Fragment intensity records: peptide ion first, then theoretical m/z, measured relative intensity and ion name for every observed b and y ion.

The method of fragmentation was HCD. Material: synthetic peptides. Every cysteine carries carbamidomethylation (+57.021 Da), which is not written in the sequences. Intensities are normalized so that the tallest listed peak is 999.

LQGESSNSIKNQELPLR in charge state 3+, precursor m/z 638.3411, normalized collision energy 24
242.150 240 b2
299.171 20 b3
385.256 40 y3
428.214 10 b4
498.340 30 y4
499.293 20 y8^2
599.351 10 y10^2
656.373 20 y11^2
699.889 30 y12^2
743.405 100 y13^2
807.926 50 y14^2
836.437 999 y15^2
869.484 20 y7
900.466 50 y16^2
997.579 10 y8

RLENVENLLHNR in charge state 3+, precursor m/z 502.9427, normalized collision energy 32
175.119 421 y1
213.614 197 y3^2
270.156 171 y4^2
270.192 39 b2
289.162 237 y2
306.677 53 b5^2
326.698 79 y5^2
371.198 53 b6^2
383.720 66 y6^2
399.235 158 b3
426.221 999 y3
428.220 79 b7^2
484.762 131 b8^2
513.278 946 b4
539.305 894 y4
541.304 79 b9^2
609.833 26 b10^2
612.346 789 b5
652.389 237 y5
741.389 605 b6
766.432 434 y6
855.432 815 b7
895.474 145 y7
968.516 237 b8
1081.600 105 b9

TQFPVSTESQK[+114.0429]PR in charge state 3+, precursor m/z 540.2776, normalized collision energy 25
230.114 500 b2
272.172 140 y2
365.204 50 y5^2
377.182 130 b3
429.725 10 y6^2
474.235 10 b4
480.249 20 y7^2
514.310 80 y3
523.765 40 y8^2
573.303 50 b5
621.826 569 y10^2
642.368 60 y4
660.335 20 b6
695.360 999 y11^2
729.400 150 y5
761.383 10 b7
858.443 50 y6
890.425 10 b8
959.490 30 y7
1046.522 80 y8
1145.591 10 y9

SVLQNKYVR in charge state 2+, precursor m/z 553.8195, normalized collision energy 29
175.119 230 y1
187.108 500 b2
274.187 110 y2
300.192 80 b3
340.198 10 y5^2
404.227 100 y6^2
428.250 20 b4
437.251 240 y3
460.769 729 y7^2
510.303 40 y8^2
670.388 20 b6
679.389 629 y5
807.447 749 y6
833.452 20 b7
920.531 999 y7
932.520 30 b8

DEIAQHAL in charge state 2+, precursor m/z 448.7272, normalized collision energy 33
132.102 50 y1
203.139 40 y2
245.077 999 b2
270.150 20 y5^2
326.692 20 y6^2
340.198 799 y3
358.161 50 b3
468.257 110 y4
539.294 559 y5
652.378 250 y6

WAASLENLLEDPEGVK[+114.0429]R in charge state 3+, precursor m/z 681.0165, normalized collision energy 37
175.119 150 y1
258.124 80 b2
329.161 30 b3
400.225 170 y6^2
417.257 80 y2
516.325 30 y3
529.277 20 b5
573.347 290 y4
658.320 40 b6
702.389 180 y5
772.362 70 b7
799.442 999 y6
885.446 50 b8
914.469 160 y7
1043.512 180 y8
1156.596 90 y9
1269.680 20 y10

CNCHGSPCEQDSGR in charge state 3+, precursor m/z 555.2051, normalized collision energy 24
175.119 20 y1
232.140 30 y2
275.081 30 b2
281.633 20 y5^2
315.100 30 b5^2
319.172 200 y3
358.616 190 b6^2
407.142 100 b7^2
434.199 360 y4
474.696 999 y8^2
487.157 290 b8^2
518.212 40 y9^2
551.679 240 b9^2
562.258 480 y5
615.252 30 y11^2
615.708 100 b10^2
629.192 40 b5
673.221 40 b11^2
691.301 500 y6
695.267 100 y12^2
716.224 599 b6
752.289 60 y13^2
851.331 170 y7
948.384 140 y8
973.307 90 b8
1102.350 70 b9

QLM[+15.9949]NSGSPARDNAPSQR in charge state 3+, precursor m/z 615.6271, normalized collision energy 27
175.119 30 y1
242.150 140 b2
244.135 30 y4^2
389.185 20 b3
472.239 40 y8^2
487.262 190 y4
503.228 20 b4
556.284 559 y10^2
558.299 30 y5
590.260 20 b5
599.800 200 y11^2
628.311 999 y12^2
671.827 579 y13^2
728.848 819 y14^2
787.369 20 y7
802.366 719 y15^2
858.908 120 y16^2

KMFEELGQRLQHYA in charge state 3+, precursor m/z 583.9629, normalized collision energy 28
253.118 410 y2
260.143 100 b2
390.177 210 y3
407.211 40 b3
486.754 40 y8^2
518.236 20 y4
543.296 130 y9^2
560.284 180 b9^2
607.817 130 y10^2
616.826 60 b10^2
631.320 20 y5
665.296 50 b5
672.339 290 y11^2
680.856 460 b11^2
745.873 979 y12^2
749.385 999 b12^2
787.421 50 y6
811.393 849 y13^2
972.501 70 y8
1085.585 20 y9

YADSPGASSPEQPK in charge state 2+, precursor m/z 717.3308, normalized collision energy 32
147.113 20 y1
235.108 450 b2
244.166 310 y2
350.135 360 b3
372.224 50 y3
437.167 190 b4
499.251 619 y10^2
501.267 10 y4
534.219 10 b5
542.767 90 y11^2
598.320 380 y5
662.278 30 b7
685.352 180 y6
772.384 310 y7
836.342 10 b9
843.421 120 y8
900.442 330 y9
997.495 999 y10
1084.527 150 y11
1199.554 170 y12
1270.591 30 y13

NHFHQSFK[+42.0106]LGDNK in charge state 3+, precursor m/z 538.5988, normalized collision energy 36
147.113 300 y1
252.109 729 b2
261.156 999 y2
268.622 130 b4^2
273.648 20 y5^2
332.651 270 b5^2
376.167 380 b6^2
399.178 569 b3
433.204 929 y4
449.701 30 b7^2
534.754 290 b8^2
536.236 500 b4
546.288 929 y5
608.309 40 y10^2
664.295 270 b5
716.394 450 y6
750.373 30 y12^2
751.327 160 b6
898.395 400 b7
950.494 250 y8
1068.501 110 b8
1078.553 70 y9

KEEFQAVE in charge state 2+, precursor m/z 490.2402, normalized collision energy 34
148.060 999 y1
247.129 220 y2
258.145 50 b2
318.166 20 y3
331.661 200 b5^2
367.179 40 b6^2
387.187 60 b3
416.714 10 b7^2
534.256 100 b4
662.314 170 b5
733.352 410 b6
832.420 70 b7

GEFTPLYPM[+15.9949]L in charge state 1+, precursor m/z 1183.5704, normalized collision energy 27
279.137 30 y2
334.140 10 b3
376.190 999 y3
435.187 50 b4
539.253 270 y4
645.324 100 b6
749.390 470 y6
808.388 629 b7
850.438 50 y7
905.440 20 b8
1052.476 20 b9